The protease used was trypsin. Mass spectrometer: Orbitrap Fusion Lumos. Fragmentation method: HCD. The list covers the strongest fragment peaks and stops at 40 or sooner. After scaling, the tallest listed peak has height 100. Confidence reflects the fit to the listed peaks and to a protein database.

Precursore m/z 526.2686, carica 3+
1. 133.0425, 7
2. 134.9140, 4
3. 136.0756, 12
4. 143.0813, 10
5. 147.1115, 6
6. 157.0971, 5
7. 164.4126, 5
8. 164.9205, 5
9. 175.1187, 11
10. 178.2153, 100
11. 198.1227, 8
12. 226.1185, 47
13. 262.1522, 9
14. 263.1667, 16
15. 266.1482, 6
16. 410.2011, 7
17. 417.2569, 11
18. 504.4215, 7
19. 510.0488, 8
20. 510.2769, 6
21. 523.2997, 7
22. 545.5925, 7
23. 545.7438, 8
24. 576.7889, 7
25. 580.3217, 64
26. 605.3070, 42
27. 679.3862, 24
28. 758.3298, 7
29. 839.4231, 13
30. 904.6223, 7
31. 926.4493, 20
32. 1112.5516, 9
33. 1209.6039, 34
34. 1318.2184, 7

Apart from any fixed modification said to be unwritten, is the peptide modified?
Modified: yes (carbamidomethylation on C9 and a diglycine remnant of ubiquitin on K12).

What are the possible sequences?
AAPQPSVSC(+57.02)VYK(+114.04)R
Certainty: firm, 99%

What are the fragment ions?
ion	m/z
immonium C(cam)	133.04
immonium Y	136.08
b2	143.08
y1	175.12
internal PQ-CO	198.12
internal PQ	226.12
internal PQPS	410.20
y2	417.26
y3	580.32
y9^2	605.31
y4	679.39
y5	839.42
y6	926.45
y8	1112.55
y9	1209.60

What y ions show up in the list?
y1, y2, y3, y4, y5, y6, y8 and y9.

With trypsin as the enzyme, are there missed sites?
Zero missed sites.

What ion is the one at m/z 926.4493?
What appears at m/z 926.4493 is y6, namely the last 6 residues (SCVYKR), charge 1+.